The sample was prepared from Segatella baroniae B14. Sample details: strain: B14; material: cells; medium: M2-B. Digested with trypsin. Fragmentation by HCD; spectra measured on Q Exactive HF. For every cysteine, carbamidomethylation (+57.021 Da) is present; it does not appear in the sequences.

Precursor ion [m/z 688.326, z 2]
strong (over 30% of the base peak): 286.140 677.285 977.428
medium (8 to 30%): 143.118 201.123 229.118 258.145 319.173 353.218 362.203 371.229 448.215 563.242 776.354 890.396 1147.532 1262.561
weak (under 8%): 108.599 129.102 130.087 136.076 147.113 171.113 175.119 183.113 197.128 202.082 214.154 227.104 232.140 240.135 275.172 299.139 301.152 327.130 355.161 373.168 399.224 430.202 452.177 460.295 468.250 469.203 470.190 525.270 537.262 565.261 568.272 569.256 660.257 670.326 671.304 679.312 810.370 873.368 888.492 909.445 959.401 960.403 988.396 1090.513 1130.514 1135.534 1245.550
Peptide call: IDGISNVNDESGR, almost certain
Share of listed intensity explained: 78%
Cleavages seen: 12 of 12
Taxon: Segatella baroniae
Fragment matches: 143.12 -> internal GI-CO; 171.11 -> internal GI; 175.12 -> y1; 201.12 -> a2; 202.08 -> internal SN; 229.12 -> b2; 232.14 -> y2; 258.15 -> a3; 286.14 -> b3; 301.15 -> internal SNV; 319.17 -> y3; 371.23 -> a4; 399.22 -> b4; 430.20 -> y4-H2O; 448.22 -> y4; 468.25 -> b5-H2O; 563.24 -> y5; 565.26 -> y11-H2O++; 660.26 -> y6-NH3; 677.29 -> y6; 776.35 -> y7; 873.37 -> y8-NH3; 890.40 -> y8; 960.40 -> y9-NH3; 977.43 -> y9; 1090.51 -> y10; 1130.51 -> y11-NH3; 1147.53 -> y11; 1262.56 -> y12